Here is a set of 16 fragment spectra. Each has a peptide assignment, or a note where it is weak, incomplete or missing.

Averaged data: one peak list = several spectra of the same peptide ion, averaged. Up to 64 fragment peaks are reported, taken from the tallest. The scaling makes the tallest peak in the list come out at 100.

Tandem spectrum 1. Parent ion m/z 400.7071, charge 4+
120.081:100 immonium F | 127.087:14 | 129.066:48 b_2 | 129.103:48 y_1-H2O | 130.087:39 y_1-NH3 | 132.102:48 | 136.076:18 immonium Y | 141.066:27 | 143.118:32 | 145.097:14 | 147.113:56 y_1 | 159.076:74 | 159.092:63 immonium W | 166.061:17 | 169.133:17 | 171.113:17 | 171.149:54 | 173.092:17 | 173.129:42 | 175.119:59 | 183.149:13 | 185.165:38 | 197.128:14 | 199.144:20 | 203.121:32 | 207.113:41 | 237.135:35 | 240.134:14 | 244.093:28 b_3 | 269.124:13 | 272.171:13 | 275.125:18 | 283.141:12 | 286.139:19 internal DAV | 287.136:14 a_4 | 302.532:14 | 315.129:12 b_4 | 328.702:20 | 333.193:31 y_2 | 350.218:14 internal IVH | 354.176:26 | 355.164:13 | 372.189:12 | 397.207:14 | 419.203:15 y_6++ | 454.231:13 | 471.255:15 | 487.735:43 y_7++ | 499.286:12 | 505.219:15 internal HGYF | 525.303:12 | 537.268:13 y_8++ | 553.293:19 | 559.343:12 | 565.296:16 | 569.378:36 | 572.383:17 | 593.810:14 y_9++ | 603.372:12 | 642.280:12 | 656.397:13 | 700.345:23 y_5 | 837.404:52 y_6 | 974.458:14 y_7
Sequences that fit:
#1 GADAVIVHHGYFWK - 0.99
PTMs: none
Chemical formula: C77H106N20O18
Monoisotopic mass: 1598.7994 Da

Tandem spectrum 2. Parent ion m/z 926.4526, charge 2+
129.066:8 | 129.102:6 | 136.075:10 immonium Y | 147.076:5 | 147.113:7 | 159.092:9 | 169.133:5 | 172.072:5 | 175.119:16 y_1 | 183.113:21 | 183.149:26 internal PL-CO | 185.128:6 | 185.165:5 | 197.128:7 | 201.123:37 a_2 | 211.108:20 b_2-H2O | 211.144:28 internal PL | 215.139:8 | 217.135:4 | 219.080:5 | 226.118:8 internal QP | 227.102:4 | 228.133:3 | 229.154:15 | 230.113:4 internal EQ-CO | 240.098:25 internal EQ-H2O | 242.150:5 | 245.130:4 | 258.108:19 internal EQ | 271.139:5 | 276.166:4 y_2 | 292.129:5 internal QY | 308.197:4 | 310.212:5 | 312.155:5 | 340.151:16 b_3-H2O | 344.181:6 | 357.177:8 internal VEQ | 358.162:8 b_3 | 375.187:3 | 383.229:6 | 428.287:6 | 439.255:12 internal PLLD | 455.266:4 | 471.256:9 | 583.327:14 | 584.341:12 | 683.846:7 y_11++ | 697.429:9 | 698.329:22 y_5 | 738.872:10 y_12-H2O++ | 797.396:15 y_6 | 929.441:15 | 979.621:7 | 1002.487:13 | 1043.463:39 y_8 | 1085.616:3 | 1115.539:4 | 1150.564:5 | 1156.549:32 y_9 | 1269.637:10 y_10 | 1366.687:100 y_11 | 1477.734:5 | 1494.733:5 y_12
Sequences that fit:
#1 EVEQPLLDMVMQYTR - 0.99
PTMs: none
Chemical formula: C80H130N20O26S2
Monoisotopic mass: 1850.8907 Da

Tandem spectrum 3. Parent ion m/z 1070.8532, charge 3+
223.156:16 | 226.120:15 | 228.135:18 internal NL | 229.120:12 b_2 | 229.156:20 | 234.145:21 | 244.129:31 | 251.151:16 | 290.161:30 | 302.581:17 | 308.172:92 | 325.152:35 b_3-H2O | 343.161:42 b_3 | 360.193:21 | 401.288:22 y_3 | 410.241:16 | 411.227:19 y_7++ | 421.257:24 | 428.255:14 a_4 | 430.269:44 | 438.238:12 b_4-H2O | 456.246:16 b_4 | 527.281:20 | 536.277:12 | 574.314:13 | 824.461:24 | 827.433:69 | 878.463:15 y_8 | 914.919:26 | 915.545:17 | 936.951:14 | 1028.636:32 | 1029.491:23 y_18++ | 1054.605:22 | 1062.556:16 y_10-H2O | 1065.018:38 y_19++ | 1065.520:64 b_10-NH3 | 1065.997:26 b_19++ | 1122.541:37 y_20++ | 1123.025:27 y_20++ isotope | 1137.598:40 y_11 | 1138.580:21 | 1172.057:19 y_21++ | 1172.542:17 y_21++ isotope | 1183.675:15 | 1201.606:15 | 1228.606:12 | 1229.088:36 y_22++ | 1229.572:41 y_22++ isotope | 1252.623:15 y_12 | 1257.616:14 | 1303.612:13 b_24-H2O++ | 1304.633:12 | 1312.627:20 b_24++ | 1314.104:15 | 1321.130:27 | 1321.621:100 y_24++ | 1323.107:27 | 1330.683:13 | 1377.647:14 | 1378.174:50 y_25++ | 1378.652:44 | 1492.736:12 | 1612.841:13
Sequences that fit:
#1 EVNLLGQNVN[+0.9840]AWRGENYDGTTGSFADLLR - 0.85
#2 EVNLLGQNVNAWRGEN[+0.9840]YDGTTGSFADLLR - 0.15
PTMs: deamidation on N10
Chemical formula: C139H212N40O48
Monoisotopic mass: 3209.5378 Da

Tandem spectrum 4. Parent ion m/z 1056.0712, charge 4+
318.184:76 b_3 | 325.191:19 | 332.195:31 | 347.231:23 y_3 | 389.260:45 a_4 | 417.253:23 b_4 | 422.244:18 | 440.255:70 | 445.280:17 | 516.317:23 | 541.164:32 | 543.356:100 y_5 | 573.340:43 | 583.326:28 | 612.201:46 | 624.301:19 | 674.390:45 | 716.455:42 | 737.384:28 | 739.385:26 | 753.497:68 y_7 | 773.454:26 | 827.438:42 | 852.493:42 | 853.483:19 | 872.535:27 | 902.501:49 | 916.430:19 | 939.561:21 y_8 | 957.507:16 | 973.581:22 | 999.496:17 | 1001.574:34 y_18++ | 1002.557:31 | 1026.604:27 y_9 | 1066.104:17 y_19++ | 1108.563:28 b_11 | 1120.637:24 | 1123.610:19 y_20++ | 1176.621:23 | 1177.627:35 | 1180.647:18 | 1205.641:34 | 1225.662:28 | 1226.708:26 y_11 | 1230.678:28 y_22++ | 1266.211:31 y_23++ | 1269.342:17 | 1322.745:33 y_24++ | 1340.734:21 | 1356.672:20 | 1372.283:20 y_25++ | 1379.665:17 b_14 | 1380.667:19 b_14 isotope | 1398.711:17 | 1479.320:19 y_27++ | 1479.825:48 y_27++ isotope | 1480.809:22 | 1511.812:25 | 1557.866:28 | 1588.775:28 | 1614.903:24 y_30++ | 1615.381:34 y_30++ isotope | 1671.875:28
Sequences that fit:
#1 FIGVMSGTSLDGVDVVLATIDEHRVAQLASLSWPIPVSLK - 0.90
PTMs: none
Chemical formula: C191H310N48O57S
Monoisotopic mass: 4220.2555 Da

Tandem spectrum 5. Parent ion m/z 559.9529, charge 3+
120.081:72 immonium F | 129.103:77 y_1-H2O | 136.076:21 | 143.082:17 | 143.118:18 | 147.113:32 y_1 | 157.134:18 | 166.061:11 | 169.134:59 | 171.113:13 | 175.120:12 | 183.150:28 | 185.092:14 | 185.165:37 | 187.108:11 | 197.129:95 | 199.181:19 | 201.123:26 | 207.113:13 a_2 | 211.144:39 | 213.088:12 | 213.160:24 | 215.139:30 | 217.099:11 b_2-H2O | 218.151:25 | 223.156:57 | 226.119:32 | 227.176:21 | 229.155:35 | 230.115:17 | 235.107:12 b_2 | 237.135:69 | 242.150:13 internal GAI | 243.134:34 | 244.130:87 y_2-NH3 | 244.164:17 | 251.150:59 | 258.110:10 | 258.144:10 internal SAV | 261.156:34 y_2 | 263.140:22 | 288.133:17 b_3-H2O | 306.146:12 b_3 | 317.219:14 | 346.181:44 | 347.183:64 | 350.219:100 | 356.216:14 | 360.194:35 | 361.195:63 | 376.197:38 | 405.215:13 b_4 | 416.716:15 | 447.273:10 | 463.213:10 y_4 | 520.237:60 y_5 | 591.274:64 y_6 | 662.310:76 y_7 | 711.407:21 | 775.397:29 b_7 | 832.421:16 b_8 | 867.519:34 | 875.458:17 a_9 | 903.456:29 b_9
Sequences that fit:
#1 FSAVLEQGAIAAGSDNK - 0.99
PTMs: none
Chemical formula: C72H116N20O26
Monoisotopic mass: 1676.8370 Da

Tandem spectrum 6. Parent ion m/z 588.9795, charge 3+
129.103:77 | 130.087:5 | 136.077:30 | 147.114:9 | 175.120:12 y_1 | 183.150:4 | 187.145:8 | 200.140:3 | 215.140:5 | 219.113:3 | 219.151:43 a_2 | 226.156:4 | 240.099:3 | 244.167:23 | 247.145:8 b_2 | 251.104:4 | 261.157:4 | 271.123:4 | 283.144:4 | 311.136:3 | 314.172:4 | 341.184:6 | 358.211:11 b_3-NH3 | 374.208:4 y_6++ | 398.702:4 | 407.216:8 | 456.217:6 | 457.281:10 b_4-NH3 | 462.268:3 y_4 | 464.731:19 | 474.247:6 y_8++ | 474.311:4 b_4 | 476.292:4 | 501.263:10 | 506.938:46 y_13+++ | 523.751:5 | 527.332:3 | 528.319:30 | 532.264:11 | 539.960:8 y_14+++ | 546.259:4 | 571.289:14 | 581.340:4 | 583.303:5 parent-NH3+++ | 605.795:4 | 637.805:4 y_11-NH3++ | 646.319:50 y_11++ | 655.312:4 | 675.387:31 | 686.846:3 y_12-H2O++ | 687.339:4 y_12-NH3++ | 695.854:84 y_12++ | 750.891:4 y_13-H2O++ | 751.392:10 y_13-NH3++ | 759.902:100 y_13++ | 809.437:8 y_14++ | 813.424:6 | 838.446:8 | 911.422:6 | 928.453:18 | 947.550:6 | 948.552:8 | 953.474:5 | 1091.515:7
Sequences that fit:
#1 FVKVNTEAERELSSR - 0.99
PTMs: none
Chemical formula: C75H125N23O26
Monoisotopic mass: 1763.9166 Da

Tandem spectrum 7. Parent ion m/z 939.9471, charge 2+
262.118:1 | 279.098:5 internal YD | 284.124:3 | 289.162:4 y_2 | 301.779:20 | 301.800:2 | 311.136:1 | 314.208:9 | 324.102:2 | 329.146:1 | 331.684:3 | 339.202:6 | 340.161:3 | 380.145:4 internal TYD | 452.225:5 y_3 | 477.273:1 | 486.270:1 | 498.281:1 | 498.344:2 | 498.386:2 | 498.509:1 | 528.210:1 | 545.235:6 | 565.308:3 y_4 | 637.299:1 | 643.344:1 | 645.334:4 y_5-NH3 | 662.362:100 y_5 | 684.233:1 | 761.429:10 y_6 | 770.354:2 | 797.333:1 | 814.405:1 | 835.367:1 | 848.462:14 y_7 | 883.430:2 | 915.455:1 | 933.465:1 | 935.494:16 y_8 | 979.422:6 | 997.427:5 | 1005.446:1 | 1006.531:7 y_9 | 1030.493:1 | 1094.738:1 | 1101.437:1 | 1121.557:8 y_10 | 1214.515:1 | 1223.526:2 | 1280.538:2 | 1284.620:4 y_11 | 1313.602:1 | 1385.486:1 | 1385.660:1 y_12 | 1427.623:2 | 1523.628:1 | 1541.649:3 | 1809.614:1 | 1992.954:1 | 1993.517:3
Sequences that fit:
#1 FTSGTTYDASSVPLYNR - 0.99
PTMs: none
Chemical formula: C83H123N21O29
Monoisotopic mass: 1877.8796 Da

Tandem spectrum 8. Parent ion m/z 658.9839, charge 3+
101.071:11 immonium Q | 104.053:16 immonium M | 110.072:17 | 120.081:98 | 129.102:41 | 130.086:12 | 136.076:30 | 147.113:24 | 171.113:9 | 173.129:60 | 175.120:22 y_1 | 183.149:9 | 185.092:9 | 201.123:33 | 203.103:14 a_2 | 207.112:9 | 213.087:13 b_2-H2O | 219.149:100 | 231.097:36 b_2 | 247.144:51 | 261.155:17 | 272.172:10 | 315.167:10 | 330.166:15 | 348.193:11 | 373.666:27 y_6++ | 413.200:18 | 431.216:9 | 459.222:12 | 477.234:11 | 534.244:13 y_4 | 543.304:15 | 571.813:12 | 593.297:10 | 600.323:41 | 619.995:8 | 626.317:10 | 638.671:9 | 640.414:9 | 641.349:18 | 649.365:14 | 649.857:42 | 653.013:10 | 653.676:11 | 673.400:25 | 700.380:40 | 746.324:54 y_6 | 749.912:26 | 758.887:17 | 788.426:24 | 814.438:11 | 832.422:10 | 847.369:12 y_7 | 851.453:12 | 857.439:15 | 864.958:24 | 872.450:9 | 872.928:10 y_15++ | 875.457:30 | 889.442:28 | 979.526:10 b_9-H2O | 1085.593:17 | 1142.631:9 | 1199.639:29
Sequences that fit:
#1 ETPLRDLATMTPDQAC[+57.0215]R - 0.90
PTMs: carbamidomethylation on C16
Chemical formula: C80H135N25O29S2
Monoisotopic mass: 1973.9299 Da

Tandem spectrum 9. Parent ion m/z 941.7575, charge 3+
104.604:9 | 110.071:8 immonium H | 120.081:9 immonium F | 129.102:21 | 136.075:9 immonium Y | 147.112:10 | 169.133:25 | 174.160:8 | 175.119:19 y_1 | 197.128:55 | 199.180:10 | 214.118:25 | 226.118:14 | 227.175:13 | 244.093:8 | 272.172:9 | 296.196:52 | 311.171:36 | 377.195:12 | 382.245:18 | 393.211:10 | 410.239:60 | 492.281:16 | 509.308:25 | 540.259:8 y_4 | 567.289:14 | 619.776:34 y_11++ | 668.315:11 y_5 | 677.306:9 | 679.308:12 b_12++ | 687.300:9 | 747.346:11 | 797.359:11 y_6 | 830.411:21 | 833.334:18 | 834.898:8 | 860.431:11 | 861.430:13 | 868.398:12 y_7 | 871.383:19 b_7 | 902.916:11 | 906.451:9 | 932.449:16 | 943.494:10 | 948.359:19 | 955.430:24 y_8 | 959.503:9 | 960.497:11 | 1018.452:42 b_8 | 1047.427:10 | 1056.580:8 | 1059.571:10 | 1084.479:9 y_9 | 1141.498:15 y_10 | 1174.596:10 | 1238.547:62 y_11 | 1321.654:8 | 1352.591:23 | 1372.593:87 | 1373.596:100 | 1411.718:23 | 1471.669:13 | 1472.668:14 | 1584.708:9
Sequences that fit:
#1 FGQHSWQFPQGGIN[+0.9840]PGESAEQAMYR - 0.95
PTMs: deamidation on N14
Chemical formula: C125H175N35O39S
Monoisotopic mass: 2822.2507 Da

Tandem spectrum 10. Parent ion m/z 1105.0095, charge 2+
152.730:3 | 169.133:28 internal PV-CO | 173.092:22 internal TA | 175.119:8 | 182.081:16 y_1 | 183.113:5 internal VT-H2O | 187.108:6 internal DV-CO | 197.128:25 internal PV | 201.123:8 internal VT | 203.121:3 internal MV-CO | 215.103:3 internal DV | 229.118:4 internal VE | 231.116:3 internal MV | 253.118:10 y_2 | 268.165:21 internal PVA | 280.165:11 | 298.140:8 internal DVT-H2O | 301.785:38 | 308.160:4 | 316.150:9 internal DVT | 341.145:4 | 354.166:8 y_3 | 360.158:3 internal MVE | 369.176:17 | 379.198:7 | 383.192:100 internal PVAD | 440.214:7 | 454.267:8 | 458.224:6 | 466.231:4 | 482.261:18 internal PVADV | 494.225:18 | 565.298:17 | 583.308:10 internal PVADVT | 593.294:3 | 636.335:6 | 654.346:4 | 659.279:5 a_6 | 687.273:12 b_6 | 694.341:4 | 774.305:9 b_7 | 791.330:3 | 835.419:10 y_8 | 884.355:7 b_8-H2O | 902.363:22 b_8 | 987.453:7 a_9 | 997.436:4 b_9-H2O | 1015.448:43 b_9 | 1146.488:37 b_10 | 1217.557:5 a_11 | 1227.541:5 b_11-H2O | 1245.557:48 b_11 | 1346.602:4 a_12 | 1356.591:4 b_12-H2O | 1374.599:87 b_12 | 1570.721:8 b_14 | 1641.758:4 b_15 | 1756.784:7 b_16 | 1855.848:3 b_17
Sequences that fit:
#1 FDETGHSQIMVEPVADVTAY - 0.99
PTMs: none
Chemical formula: C97H145N23O34S
Monoisotopic mass: 2208.0045 Da

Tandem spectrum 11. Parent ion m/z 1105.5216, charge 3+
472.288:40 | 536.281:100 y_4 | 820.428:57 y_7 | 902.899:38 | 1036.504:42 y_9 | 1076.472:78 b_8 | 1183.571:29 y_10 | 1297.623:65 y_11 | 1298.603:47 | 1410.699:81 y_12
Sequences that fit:
#1 FETERHEFPNFQGN[+0.9840]AVINFTDANVPYTR - 0.40
#2 FETERHEFPN[+0.9840]FQGNAVINFTDANVPYTR - 0.35
#3 FETERHEFPNFQGNAVIN[+0.9840]FTDANVPYTR - 0.10

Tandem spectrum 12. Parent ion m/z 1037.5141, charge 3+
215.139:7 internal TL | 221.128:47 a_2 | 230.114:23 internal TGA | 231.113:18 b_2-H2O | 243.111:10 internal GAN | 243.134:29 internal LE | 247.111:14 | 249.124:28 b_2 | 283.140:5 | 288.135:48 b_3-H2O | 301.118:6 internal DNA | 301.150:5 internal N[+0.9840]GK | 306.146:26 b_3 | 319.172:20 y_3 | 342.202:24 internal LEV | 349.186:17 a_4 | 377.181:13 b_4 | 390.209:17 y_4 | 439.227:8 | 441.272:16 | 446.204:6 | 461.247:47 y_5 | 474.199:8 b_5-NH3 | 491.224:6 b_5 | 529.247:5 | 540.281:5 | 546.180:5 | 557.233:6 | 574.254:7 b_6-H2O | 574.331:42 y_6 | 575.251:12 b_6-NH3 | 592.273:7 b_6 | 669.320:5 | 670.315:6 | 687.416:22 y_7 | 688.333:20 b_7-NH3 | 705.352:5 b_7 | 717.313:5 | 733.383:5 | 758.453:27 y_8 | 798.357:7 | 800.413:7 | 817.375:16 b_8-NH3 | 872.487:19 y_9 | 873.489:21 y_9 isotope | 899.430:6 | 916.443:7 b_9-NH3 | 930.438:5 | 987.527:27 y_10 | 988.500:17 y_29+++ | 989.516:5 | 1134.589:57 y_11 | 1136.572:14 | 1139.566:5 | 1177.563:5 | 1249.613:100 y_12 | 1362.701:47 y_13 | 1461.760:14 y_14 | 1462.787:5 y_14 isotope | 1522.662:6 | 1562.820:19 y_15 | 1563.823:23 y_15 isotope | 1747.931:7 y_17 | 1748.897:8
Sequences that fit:
#1 FTGANTLEVEGEN[+0.9840]GKTVIN[+0.9840]FDNAIIAAGSR - 0.98
PTMs: deamidation on N13 and deamidation on N19
Chemical formula: C134H212N36O49
Monoisotopic mass: 3109.5204 Da

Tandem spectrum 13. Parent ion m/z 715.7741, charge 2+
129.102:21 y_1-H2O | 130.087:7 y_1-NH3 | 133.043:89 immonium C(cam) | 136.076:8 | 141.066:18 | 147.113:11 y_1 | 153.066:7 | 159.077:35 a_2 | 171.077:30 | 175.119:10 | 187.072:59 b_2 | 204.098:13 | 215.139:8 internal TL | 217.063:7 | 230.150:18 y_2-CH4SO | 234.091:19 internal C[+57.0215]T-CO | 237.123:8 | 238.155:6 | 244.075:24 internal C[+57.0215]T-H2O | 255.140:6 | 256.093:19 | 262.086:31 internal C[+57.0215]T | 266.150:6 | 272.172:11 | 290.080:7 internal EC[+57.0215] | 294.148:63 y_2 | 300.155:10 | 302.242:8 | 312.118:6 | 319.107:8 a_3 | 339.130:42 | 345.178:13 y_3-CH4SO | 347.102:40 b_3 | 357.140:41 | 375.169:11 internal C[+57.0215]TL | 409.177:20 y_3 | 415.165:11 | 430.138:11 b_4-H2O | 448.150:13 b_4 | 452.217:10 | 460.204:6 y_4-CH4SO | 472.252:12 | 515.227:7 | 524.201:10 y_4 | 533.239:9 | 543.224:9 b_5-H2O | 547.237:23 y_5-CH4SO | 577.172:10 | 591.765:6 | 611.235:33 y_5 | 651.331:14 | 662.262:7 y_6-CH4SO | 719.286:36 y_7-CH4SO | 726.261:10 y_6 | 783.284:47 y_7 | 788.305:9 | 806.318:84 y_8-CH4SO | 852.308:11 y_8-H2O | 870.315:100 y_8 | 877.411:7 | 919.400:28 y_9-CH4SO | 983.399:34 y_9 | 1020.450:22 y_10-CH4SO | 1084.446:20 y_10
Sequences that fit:
#1 GEC[+57.0215]TLSGDSDDM[+15.9949]K - 0.99
PTMs: carbamidomethylation on C3 and oxidation on M12
Chemical formula: C53H87N15O27S2
Monoisotopic mass: 1429.5337 Da

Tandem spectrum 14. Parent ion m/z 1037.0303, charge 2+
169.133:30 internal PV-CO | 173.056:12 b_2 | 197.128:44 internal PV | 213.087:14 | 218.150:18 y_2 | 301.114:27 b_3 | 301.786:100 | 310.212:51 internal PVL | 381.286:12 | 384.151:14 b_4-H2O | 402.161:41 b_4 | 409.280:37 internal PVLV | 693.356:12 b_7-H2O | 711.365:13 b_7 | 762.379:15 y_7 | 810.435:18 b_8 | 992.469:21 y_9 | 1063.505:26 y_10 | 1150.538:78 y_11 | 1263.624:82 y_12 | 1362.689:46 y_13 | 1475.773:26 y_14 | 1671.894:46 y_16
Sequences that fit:
#1 GDQTPVLVISATENMADIAK - 0.99
PTMs: none
Chemical formula: C88H149N23O32S
Monoisotopic mass: 2072.0460 Da

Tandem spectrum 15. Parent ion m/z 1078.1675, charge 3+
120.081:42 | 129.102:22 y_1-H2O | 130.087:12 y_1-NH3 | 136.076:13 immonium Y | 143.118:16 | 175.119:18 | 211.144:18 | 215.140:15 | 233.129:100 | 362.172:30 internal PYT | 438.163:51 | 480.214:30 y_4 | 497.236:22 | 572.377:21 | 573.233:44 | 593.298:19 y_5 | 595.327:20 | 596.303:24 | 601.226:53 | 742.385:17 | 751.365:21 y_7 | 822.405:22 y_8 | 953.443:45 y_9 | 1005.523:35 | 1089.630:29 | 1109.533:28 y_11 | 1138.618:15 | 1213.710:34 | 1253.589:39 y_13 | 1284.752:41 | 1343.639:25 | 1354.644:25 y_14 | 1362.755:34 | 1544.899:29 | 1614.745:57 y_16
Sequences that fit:
#1 GGEDGTLQGMLELM[+15.9949]GLPYTGSGVMASALSMDK - 0.45
#2 GGEDGTLQGM[+15.9949]LELMGLPYTGSGVMASALSMDK - 0.40

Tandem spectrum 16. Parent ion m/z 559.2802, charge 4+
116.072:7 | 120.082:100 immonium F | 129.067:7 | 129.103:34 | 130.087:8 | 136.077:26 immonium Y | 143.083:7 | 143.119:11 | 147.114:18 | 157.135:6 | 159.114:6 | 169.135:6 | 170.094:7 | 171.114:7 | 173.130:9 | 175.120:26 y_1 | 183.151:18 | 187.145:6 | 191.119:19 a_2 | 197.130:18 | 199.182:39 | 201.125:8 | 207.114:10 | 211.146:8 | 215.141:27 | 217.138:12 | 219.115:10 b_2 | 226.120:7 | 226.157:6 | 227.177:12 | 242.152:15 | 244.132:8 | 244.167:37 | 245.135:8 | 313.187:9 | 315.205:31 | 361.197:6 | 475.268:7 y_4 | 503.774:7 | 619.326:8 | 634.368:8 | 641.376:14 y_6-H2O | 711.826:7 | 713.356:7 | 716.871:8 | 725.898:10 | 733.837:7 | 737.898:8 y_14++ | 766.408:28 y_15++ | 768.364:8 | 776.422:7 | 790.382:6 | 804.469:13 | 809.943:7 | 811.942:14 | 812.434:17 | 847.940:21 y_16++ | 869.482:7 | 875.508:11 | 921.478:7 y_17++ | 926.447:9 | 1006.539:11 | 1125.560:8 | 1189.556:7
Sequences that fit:
#1 FASSFYGPFREAAGSALKGDR - 0.90
PTMs: none
Chemical formula: C101H148N28O30
Monoisotopic mass: 2233.0916 Da

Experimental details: In terms of species, the sample is from Escherichia coli. The experiment used HCD for fragmentation.